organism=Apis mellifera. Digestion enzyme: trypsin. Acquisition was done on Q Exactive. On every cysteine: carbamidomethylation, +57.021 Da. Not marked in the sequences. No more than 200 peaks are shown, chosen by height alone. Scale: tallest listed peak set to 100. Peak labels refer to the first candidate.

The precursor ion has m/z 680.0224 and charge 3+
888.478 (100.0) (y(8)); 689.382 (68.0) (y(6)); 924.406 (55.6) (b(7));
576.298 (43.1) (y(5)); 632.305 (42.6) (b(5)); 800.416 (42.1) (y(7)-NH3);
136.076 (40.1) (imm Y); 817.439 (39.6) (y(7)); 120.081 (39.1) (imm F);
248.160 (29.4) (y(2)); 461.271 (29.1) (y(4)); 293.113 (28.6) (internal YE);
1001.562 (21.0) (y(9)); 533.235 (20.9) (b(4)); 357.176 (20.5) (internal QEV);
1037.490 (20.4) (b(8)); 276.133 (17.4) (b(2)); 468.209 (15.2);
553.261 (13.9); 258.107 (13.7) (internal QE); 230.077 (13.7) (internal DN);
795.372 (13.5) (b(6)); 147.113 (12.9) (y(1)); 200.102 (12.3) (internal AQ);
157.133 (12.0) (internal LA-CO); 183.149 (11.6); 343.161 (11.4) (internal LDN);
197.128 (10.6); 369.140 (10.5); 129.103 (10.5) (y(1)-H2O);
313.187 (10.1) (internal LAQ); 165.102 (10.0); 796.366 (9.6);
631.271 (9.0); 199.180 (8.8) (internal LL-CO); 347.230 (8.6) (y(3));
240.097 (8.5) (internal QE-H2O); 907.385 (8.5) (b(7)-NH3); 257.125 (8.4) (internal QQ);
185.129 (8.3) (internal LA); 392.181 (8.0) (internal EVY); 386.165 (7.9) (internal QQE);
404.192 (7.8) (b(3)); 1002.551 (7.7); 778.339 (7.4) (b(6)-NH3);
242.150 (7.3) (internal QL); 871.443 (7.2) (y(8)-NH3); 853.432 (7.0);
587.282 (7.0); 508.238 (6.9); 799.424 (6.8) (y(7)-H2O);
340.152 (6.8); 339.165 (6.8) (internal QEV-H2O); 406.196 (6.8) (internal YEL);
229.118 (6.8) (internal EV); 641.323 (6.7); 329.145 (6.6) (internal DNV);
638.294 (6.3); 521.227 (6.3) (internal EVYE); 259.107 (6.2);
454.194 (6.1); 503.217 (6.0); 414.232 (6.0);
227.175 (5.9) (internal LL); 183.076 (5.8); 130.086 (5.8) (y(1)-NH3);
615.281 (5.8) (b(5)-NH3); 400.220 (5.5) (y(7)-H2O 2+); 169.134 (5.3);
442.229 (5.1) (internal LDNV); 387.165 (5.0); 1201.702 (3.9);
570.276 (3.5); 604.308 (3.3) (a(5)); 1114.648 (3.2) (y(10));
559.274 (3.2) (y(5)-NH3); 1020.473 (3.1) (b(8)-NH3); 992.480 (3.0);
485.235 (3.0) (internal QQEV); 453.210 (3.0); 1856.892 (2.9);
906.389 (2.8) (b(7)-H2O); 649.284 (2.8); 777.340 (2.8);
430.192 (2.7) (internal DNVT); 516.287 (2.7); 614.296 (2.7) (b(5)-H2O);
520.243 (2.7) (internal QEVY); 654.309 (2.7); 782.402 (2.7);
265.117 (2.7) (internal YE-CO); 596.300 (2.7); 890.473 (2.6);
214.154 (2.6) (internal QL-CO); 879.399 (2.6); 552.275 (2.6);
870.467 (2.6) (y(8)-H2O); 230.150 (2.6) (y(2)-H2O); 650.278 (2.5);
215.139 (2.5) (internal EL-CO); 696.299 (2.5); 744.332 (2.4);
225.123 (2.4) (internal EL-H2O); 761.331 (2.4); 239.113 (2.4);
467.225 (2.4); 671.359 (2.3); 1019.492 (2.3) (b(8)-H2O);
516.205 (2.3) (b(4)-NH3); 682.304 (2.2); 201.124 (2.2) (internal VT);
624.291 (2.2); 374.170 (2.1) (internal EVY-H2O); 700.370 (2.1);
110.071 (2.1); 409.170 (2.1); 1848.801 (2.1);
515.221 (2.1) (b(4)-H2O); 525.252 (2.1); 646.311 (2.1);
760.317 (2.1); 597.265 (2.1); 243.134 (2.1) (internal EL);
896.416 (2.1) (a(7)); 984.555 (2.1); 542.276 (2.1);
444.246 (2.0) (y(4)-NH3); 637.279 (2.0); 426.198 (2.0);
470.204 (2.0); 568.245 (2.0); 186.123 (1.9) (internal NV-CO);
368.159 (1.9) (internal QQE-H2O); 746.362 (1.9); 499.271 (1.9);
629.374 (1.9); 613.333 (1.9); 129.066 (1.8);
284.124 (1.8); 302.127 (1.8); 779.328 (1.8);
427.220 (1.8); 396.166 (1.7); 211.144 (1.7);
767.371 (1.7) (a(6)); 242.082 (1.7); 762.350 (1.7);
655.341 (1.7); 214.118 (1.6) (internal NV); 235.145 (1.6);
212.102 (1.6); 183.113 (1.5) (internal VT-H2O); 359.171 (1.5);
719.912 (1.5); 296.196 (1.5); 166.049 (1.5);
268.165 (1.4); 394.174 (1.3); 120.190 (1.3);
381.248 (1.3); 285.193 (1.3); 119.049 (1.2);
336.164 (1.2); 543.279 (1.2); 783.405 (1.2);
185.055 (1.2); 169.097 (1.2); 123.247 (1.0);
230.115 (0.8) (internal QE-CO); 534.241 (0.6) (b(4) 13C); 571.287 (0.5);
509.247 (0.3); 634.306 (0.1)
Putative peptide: FQQEVYELLAQLDNVTK (99%)
Molecular formula: C92H144N22O30
Calculated monoisotopic mass: 2037.0419 Da
Matched intensity: 76%
Protein's organism: Apis mellifera
Residues whose order the peaks leave open: F1-Q2